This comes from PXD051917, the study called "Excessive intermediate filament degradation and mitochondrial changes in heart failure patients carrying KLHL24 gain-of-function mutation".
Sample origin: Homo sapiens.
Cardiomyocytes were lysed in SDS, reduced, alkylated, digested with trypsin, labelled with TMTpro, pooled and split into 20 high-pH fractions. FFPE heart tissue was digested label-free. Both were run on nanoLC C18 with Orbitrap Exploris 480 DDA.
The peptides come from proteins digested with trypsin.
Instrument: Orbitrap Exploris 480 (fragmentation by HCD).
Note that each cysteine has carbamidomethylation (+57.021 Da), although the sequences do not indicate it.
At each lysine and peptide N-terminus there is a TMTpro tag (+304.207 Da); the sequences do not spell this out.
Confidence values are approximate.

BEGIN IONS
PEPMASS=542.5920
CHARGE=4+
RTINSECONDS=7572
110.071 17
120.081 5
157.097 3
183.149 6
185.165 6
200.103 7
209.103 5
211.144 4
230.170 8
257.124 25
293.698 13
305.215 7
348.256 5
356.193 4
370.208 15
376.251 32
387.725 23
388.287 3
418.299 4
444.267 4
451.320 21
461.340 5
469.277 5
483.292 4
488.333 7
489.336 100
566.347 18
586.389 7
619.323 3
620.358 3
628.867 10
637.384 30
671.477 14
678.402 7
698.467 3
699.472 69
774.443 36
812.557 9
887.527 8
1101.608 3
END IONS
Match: ALPLIVGAQLIHADK 99%
Elemental formula: C88[13C]14H173N21[15N]4O25; Calculated monoisotopic mass: 2166.3386 Da; Mass error: +0.2 ppm; Matched intensity: 88%; Bonds covered: 11 of 14; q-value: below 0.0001; Order taken from the database: G7-L10
Peak annotations:
110.07: Imm-H
157.10: internal VG
183.15: internal LP-CO
200.10: internal AQ
209.10: internal HA
211.14: internal LP
257.12: internal GAQ
305.22: intact tag
348.26: a1
356.19: internal VGAQ
370.21: internal GAQL
376.25: b1
387.73: y4++
444.27: y5++
451.32: y1
461.34: a2
489.34: b2
566.35: y2
586.39: b3
620.36: y3-NH3
628.87: y9++
637.38: y3
671.48: a4
678.40: y10++
699.47: b4
774.44: y4
812.56: b5
887.53: y5